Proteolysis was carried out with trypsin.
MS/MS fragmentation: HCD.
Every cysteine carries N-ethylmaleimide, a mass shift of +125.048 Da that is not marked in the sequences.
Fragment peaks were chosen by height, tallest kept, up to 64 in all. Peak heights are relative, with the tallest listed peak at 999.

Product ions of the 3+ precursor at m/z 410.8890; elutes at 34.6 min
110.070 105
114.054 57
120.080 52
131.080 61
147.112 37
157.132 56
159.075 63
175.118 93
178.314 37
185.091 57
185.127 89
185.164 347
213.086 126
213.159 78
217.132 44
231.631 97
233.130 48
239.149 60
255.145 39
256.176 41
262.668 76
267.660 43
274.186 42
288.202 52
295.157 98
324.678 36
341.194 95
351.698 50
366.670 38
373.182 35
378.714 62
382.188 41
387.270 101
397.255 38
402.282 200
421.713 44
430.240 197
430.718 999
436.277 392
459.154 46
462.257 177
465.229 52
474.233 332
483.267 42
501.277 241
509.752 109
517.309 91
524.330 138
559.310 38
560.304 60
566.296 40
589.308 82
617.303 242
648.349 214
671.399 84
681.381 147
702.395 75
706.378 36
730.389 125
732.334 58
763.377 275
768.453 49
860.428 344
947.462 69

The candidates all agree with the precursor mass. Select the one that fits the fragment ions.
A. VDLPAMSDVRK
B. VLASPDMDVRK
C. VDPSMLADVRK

B = VLASPDMDVRK. The matched b and y ions number 4 for A, 14 for B and 4 for C.

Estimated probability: 99%
Labelled peaks: [(147.112, "y1 +K"), (402.282, "y3 +VR"), (517.309, "y4 +D"), (648.349, "y5 +M"), (324.678, "y5^2"), (763.377, "y6 +D"), (382.188, "y6^2"), (860.428, "y7 +P"), (430.718, "y7^2"), (947.462, "y8 +S"), (474.233, "y8^2"), (509.752, "y9^2 +A"), (566.296, "y10^2 +L"), (213.159, "b2 +VL"), (373.182, "y6-H2O^2"), (421.713, "y7-H2O^2"), (465.229, "y8-H2O^2"), (185.164, "a2"), (131.080, "int AS-CO"), (157.132, "int LA-CO"), (159.075, "int AS"), (185.091, "int SP"), (185.127, "int LA"), (213.086, "int PD"), (256.176, "int VR"), (459.154, "int PDMD")]